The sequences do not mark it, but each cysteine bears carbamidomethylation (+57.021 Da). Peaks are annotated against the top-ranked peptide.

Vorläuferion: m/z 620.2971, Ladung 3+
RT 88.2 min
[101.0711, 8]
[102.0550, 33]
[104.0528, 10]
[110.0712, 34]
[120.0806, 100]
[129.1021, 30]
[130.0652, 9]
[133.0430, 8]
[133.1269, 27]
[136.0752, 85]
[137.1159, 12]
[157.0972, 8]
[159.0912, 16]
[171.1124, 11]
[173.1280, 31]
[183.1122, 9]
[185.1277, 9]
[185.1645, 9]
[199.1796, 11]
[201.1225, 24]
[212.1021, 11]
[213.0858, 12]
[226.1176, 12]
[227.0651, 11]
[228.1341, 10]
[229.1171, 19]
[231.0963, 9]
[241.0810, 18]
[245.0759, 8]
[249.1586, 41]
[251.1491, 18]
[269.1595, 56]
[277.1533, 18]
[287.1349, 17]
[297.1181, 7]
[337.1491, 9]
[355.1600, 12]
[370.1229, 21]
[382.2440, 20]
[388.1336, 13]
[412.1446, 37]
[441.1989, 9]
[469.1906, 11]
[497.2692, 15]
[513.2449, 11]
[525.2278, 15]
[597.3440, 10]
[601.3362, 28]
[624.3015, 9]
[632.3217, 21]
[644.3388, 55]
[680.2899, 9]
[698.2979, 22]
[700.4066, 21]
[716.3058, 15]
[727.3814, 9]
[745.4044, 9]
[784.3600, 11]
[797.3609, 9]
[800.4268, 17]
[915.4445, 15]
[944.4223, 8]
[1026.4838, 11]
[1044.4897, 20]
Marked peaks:
| m/z | ion |
|---|---|
| 101.07 | Imm-Q |
| 102.06 | a1 |
| 110.07 | Imm-H |
| 120.08 | Imm-F |
| 129.10 | internal GV-CO |
| 157.10 | internal GV |
| 173.13 | internal TV-CO |
| 183.11 | internal TV-H2O |
| 201.12 | internal TV |
| 227.07 | internal ED-H2O |
| 228.13 | internal VQ |
| 229.12 | internal EV |
| 231.10 | a2 |
| 241.08 | b2-H2O |
| 245.08 | internal ED |
| 251.15 | y2-H2O |
| 269.16 | y2 |
| 370.12 | b3-H2O |
| 382.24 | y3 |
| 388.13 | b3 |
| 469.19 | b4-H2O |
| 497.27 | y4 |
| 513.24 | internal FDIH |
| 644.34 | y5 |
| 698.30 | b6-H2O |
| 716.31 | b6 |
| 797.36 | b7-H2O |
| 800.43 | y7 |
| 915.44 | y8 |
| 944.42 | b8 |
| 1026.48 | y9-H2O |
| 1044.49 | y9 |
Possible sequences:
* EEEVQTVEDGVFDIHL (prob. 90%)
Mods: none
Chemical formula: C81H123N19O31
Calculated monoisotopic mass: 1857.8632 Da
Mass error: +3.3 ppm
Bonds covered: 9 of 15
Protein match: RAS guanyl-releasing protein 2 (RASGRP2, Q7LDG7)
Position in protein: 594-609
Measured neutral mass: 1857.869 Da

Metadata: Sample origin: Homo sapiens. The fragments were produced by HCD.